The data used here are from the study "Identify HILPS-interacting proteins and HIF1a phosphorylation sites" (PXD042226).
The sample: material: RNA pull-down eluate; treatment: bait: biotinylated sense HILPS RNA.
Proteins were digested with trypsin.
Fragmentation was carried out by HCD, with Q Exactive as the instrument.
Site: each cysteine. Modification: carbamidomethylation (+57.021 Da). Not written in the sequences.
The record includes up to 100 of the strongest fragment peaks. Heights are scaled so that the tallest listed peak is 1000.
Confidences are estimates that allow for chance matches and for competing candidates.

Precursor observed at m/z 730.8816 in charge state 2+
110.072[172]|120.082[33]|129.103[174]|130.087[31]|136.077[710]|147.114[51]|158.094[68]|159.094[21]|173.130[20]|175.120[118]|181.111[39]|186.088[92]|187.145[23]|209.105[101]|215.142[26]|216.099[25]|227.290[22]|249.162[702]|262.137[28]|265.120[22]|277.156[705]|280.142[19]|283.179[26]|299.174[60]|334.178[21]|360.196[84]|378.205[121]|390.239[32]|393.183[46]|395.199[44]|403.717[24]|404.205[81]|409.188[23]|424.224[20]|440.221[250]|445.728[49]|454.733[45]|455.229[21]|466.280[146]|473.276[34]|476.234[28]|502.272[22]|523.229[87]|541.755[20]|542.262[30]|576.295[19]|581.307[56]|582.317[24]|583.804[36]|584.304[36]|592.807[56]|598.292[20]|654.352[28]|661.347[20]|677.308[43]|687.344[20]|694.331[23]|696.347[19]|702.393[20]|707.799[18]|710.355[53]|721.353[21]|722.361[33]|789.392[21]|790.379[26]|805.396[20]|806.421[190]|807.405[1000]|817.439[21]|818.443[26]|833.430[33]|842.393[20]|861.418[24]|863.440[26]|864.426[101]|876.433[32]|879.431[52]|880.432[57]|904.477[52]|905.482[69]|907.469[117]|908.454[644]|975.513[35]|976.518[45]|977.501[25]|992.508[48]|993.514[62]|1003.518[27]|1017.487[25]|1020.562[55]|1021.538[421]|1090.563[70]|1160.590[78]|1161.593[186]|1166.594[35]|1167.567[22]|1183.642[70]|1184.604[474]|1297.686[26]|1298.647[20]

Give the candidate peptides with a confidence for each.
YLYLTPQ(deam)DYKR [99%]

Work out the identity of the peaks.
y6: 807.405
imm. Y: 136.077
b2: 277.156
a2: 249.162
y7: 908.454
y9: 1184.604
y8: 1021.538
b3: 440.221
y3: 466.280
YLT internal: 378.205
y1: 175.120
YLT-H2O internal: 360.196
y6²⁺: 404.205
y1-NH3: 158.094
y4: 581.307
y9²⁺: 592.807
y5: 710.355
y7-H2O²⁺: 445.728
y7²⁺: 454.733
y6-H2O²⁺: 395.199
y9-H2O²⁺ 13C: 584.304
y9-H2O²⁺: 583.804
y9-H2O: 1166.594
parent-NH3²⁺: 722.361
LYL internal: 390.239
b5: 654.352
y8-H2O: 1003.518
LT internal: 215.142
y6-NH3: 790.379
y10: 1297.686
LT-CO internal: 187.145
y8-H2O²⁺: 502.272
y9-NH3: 1167.567
y6-H2O: 789.392